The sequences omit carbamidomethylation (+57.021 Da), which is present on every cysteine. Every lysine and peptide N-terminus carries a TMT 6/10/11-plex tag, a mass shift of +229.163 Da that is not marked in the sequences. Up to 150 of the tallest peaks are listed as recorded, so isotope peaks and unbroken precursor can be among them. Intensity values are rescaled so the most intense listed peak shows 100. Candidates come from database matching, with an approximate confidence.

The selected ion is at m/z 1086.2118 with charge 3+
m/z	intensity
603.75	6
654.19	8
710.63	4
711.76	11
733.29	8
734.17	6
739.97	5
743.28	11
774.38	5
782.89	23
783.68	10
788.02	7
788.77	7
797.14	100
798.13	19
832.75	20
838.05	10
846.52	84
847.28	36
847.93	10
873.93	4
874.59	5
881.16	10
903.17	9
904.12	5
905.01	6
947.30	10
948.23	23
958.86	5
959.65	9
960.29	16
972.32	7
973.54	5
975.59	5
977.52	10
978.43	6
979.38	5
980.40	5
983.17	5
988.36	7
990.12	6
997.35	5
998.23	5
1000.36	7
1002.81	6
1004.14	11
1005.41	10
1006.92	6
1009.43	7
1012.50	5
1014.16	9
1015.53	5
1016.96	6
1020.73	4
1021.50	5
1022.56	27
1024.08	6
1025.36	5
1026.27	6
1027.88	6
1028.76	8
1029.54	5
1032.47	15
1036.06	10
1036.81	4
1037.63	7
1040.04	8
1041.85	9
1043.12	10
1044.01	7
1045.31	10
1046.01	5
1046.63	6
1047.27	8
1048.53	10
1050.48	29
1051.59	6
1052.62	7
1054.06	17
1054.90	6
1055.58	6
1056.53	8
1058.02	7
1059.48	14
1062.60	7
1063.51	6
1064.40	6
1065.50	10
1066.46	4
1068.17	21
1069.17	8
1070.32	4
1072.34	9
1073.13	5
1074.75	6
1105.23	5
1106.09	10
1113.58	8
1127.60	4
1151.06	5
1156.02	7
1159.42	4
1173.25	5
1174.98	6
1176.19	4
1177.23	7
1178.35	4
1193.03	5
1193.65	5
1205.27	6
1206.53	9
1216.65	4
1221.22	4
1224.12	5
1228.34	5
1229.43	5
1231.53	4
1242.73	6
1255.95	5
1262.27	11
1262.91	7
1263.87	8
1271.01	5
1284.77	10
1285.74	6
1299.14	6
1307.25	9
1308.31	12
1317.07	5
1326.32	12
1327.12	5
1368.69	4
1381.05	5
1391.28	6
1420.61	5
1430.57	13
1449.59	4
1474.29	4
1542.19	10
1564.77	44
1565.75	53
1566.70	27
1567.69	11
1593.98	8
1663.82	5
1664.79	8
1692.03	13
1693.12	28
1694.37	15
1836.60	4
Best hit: KFLVTSATNGDVPCSDTTGIQ[Deamidated]EDADR
Reliability: 20%
Other possibilities: KFLVTSATNGDVPCSDTTGIQEDADR as its M+1 isotope (confidence 5%)
Assigned peaks for the leading candidate:
797.14 b11++
846.52 b12++
1565.75 y14
1564.77 a11
1566.70 y14 isotope
832.75 y15++
1692.03 b12
1308.31 y12
1262.27 b20++ or y24++
1005.41 y9
1542.19 b25++
1836.60 y17

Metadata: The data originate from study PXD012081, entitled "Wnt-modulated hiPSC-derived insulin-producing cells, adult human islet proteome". Sample from Homo sapiens. Sample details: run type: fraction series; material: hiPSC-derived pancreatic endocrine cells and adult pancreatic islets (mixed in TMT pool); extract: basic pH reversed-phase peptide fraction. The protease here was trypsin. Instrument = Orbitrap Fusion; fragmentation = CID. MS2 resolution: low (0.5 m/z tolerance).